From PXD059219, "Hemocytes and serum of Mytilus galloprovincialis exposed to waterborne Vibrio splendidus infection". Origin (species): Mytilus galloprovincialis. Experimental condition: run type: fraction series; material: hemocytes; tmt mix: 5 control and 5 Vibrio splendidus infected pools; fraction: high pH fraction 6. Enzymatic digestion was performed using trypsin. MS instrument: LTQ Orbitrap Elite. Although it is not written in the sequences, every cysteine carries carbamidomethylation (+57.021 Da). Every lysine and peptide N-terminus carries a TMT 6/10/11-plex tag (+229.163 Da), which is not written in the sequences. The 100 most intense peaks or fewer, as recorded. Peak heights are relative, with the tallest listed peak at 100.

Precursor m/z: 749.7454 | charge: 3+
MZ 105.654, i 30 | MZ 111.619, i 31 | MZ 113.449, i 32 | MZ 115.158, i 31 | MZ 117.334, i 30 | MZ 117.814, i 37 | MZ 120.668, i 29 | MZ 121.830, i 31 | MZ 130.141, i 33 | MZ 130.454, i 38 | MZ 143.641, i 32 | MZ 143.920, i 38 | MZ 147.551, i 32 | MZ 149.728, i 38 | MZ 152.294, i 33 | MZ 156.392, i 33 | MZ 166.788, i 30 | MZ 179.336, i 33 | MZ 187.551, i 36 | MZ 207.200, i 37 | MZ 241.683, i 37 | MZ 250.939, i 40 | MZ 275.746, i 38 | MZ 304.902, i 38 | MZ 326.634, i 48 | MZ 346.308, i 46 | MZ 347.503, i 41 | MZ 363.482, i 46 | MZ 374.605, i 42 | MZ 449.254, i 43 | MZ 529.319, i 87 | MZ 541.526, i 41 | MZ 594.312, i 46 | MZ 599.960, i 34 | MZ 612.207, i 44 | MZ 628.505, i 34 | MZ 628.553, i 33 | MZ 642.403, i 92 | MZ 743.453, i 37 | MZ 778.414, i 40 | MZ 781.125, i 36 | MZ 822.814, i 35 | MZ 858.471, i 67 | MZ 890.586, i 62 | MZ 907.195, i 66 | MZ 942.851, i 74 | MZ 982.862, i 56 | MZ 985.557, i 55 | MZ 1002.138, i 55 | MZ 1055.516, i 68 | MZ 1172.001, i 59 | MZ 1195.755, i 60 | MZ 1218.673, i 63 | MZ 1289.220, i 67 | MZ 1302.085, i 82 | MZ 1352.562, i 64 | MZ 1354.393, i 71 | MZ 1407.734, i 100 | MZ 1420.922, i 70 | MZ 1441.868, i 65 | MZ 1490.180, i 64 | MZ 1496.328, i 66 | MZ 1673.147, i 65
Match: EIGLTDEQIIQSIFNAAR 90%
Modified residues: only the fixed ones; Calculated mass: 2246.2110 Da; Mass error: +1.5 ppm; Share of listed intensity explained: 12%; Cleavages seen: 5 of 17; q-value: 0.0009; Order not shown by the fragments: E1-G3, E7-Q11, S12-R18
Peak annotations:
| m/z | ion |
|---|---|
| 642.403 | b4 |
| 529.319 | b3 |
| 858.471 | b6 |
| 778.414 | y7 |
| 743.453 | b5 |
| 130.141 | reporter ion |